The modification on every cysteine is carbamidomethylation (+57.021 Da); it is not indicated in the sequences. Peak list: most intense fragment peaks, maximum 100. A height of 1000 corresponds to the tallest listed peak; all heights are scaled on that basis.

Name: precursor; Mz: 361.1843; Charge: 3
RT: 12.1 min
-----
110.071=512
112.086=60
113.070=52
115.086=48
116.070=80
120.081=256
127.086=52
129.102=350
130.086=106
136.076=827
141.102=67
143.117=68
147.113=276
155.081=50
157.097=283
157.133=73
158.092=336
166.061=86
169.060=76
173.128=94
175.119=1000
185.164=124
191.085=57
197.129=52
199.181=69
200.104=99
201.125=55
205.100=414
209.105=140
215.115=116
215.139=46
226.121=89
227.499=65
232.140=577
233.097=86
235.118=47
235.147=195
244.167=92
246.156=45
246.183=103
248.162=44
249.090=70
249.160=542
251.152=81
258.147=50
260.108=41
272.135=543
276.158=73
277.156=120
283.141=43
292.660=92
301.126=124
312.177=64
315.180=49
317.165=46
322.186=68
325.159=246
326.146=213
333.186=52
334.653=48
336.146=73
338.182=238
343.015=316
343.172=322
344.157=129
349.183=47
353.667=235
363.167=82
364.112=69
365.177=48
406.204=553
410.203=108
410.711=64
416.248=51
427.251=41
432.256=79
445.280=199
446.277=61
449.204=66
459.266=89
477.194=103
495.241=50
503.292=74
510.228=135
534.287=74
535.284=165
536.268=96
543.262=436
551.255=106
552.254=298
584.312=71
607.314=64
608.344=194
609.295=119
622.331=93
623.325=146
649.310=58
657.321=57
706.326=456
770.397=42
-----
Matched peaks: 175.12 y1 +R, 349.18 y3 +SS, 406.20 y4 +G, 543.26 y5 +H, 272.14 y5^2, 706.33 y6 +Y, 353.67 y6^2, 158.09 y1-NH3, 235.15 a2, 110.07 imm H, 112.09 imm R-NH3, 136.08 imm Y
Best candidate: VYIYHGSSR
Estimated confidence: 99%
Alternatives: none close
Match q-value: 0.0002 | Source protein: Integrin alpha-3 (ITGA3, F1MMS9) | Protein positions: 398-406 | Organism: Bos taurus

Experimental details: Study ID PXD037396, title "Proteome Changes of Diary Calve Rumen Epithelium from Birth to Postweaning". The analysed material came from Bos taurus. The sample: strain: Holstein; material: rumen epithelium. The protease here was trypsin. Acquisition: HCD on Q Exactive HF.